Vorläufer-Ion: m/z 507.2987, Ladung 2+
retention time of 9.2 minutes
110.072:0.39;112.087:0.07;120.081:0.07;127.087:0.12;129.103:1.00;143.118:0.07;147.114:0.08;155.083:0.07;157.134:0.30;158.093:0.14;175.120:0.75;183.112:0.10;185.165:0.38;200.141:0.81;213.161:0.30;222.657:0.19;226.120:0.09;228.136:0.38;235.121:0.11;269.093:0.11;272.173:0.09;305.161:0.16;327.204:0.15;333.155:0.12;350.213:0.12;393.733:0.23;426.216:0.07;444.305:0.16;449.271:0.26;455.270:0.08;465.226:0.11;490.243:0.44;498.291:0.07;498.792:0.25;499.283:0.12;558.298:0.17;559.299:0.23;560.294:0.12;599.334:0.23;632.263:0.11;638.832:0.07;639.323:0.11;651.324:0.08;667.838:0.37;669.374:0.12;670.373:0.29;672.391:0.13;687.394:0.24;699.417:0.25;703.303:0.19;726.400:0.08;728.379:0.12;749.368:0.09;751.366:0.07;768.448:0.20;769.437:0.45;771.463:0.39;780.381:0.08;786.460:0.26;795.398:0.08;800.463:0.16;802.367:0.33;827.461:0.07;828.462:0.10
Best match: NIVAGDRIR
Confidence in the match: very high, 99%
Calculated mass: 1012.5778 Da
Mass error: +5.0 ppm
Explained intensity: 38%
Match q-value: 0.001
Source protein: Fumarate hydratase (DEACI_0125, A0A8S0W653)
Species: Acididesulfobacillus acetoxydans
Precursor neutral mass: 1012.583 Da
Cleavage: one end was not made by the enzyme
Fragment matches:
* 175.120 = y1 +R
* 444.305 = y3 +RI
* 687.394 = y6 +AGD
* 786.460 = y7 +V
* 393.733 = y7++
* 228.136 = b2 +NI
* 327.204 = b3 +V
* 455.270 = b5 +AG
* 726.400 = b7 +DR
* 158.093 = y1-NH3
* 599.334 = y5-NH3
* 669.374 = y6-H2O
* 670.373 = y6-NH3
* 768.448 = y7-H2O
* 769.437 = y7-NH3
* 200.141 = a2
* 498.291 = p-H2O++
* 498.792 = p-NH3++
* 112.087 = imm. R-NH3

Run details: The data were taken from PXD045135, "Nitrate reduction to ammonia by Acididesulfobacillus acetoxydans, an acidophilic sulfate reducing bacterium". Origin (species): Acididesulfobacillus acetoxydans. Sample conditions: strain: DSM 29876; material: cells; medium: anoxic basal medium with glycerol and yeast extract; time: mid-exponential phase; treatment: nitrate as electron acceptor (20 mM nitrate). For digestion, trypsin was used. Fragmentation was carried out by HCD, with Orbitrap Exploris 480 as the instrument.